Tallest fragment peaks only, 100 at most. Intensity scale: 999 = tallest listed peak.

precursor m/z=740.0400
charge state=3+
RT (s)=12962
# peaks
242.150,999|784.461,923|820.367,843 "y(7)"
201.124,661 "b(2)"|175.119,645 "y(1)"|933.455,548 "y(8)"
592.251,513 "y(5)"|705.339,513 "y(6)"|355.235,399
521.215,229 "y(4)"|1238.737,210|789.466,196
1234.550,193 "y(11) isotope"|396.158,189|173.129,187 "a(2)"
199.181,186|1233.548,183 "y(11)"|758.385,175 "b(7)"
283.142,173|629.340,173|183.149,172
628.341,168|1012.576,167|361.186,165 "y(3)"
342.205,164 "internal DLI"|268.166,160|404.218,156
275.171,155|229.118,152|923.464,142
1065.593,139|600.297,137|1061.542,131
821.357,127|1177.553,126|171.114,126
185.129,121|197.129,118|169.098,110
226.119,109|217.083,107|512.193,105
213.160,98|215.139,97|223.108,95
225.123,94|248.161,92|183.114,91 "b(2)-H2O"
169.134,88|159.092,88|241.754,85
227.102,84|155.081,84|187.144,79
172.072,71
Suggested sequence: VTSEDLILIGNELDLAC[Carbamidomethyl]GER picked at isotope +1
Confidence: 0.75
Next best: VTSEDLILIGN[Deamidated]ELDLAC[Carbamidomethyl]GER - 0.15
Deamidation and a 13C precursor both add about 1 Da.
Precursor neutral mass: 2217.098 Da (M+1 peak)

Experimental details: Derived from Homo sapiens. Experimental condition: material: colon mucosa biopsy (sigmoid); clinical group: healthy control; method: nanoLC C18, Q Exactive Plus, positive DDA, label-free. The proteins underwent trypsin digestion. Tandem mass spectra were obtained by HCD.